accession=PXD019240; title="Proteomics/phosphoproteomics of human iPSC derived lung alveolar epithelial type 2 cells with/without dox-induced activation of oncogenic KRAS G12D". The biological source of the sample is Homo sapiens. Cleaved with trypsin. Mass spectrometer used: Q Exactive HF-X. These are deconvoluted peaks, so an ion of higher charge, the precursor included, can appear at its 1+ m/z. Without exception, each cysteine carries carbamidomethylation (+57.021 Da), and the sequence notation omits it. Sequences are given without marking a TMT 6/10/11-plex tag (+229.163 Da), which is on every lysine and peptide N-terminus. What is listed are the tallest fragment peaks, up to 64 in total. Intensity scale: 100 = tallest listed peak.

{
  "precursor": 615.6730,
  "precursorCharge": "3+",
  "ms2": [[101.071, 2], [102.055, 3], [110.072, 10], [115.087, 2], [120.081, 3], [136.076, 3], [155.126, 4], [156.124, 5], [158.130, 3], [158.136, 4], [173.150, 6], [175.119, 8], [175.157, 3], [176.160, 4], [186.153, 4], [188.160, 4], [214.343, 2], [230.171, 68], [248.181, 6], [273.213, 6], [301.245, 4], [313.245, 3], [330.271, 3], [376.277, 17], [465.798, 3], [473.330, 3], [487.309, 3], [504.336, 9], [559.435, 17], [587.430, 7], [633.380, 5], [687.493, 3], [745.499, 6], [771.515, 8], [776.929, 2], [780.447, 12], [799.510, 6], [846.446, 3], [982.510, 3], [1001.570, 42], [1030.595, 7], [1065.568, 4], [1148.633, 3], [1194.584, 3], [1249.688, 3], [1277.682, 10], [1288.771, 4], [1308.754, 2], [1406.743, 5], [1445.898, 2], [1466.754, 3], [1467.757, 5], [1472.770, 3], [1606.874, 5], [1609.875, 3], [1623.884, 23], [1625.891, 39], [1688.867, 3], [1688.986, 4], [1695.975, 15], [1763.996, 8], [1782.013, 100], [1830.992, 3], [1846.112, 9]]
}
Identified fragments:
376.28  y1
504.34  y2
633.38  y3
780.45  y4
982.51  y6
587.43  b1
1065.57  b5
487.31  y2-NH3
1194.58  y8-CH4SO
799.51  b3-CH4SO
1001.57  b5-CH4SO
1148.63  b6-CH4SO
1277.68  b7-CH4SO
559.44  a1
101.07  imm(Q)
102.06  imm(E)
120.08  imm(F)
230.17  intact tag
Proposed sequence: KM[+15.9949]ESDFEQK
Confidence: probable
Calculated mass: 1843.9958 Da
Matched intensity: 38%
Protein match: Protein diaphanous homolog 1 (DIAPH1, O60610)
Position in protein: 504-512
Protein's organism: Homo sapiens
Measured neutral mass: 1843.997 Da
Order taken from the database: M2-E3, S4-D5